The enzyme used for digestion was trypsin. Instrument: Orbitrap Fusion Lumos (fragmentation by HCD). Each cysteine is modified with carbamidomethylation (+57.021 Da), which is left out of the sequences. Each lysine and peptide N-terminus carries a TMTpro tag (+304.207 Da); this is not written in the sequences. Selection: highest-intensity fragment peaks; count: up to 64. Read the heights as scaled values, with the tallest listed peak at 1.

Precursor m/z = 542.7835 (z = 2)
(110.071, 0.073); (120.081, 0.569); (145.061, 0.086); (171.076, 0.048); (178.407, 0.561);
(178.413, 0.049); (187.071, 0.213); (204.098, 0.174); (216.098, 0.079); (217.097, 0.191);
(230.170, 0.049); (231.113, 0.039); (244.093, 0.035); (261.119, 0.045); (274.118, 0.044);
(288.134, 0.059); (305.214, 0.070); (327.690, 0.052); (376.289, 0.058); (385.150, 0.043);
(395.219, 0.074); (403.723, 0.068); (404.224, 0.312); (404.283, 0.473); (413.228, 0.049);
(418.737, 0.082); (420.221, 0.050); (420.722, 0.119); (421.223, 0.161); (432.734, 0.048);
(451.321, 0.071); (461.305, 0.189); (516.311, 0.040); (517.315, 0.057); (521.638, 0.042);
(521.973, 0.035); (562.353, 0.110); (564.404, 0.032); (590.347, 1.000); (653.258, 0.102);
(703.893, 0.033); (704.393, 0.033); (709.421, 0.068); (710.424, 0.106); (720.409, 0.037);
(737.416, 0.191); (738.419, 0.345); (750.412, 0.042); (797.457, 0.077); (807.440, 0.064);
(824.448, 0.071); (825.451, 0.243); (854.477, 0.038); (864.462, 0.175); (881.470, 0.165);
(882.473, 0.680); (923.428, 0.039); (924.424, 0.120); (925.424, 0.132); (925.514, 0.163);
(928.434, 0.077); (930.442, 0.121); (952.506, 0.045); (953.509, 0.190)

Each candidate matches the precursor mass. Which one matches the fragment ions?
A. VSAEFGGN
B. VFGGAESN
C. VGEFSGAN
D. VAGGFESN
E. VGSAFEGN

Answer: C, VGEFSGAN. Matches among the b and y ions: 3 for A, 2 for B, 9 for C, 2 for D and 3 for E.

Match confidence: almost certain, 99%
Assigned peaks:
F immonium: 120.081
y2-NH3: 187.071
y2: 204.098
SGA internal: 216.098
y3-NH3: 244.093
y3: 261.119
intact tag: 305.214
a1: 376.289
b1: 404.283
b2: 461.305
a3: 562.353
b3: 590.347
a4: 709.421
b4: 737.416
b5: 824.448
b6: 881.470
b7: 952.506